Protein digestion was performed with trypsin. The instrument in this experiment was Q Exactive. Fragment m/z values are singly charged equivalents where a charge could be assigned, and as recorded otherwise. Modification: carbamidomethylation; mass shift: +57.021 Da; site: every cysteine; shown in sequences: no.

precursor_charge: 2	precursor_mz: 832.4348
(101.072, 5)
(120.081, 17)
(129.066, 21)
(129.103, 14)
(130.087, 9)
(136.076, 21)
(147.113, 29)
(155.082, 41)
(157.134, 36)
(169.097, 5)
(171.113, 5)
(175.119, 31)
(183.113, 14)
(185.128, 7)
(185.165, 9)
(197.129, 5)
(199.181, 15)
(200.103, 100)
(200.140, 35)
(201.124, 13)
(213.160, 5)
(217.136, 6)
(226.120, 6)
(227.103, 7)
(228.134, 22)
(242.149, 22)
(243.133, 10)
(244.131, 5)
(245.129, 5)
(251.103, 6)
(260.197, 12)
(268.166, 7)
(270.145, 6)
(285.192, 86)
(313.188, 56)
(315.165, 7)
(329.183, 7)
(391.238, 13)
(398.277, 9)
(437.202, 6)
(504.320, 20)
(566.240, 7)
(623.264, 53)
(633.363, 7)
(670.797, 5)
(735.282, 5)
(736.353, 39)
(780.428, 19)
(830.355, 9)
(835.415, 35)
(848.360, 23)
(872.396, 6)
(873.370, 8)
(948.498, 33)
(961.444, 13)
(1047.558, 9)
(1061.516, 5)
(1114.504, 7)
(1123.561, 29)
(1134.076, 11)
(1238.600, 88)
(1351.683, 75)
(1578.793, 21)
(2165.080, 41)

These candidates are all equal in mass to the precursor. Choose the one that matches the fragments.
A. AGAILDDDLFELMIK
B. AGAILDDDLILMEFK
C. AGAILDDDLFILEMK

A = AGAILDDDLFELMIK.

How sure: 99%
Peaks accounted for: 101.072 [a2]; 120.081 [imm(F)]; 129.066 [b2]; 129.103 [y1-H2O]; 130.087 [y1-NH3]; 147.113 [y1]; 200.103 [b3]; 242.149 [internal GAI]; 260.197 [y2]; 285.192 [a4]; 313.188 [b4]; 391.238 [y3]; 504.320 [y4]; 633.363 [y5]; 780.428 [y6]; 1123.561 [y9]; 1238.600 [y10]; 1351.683 [y11]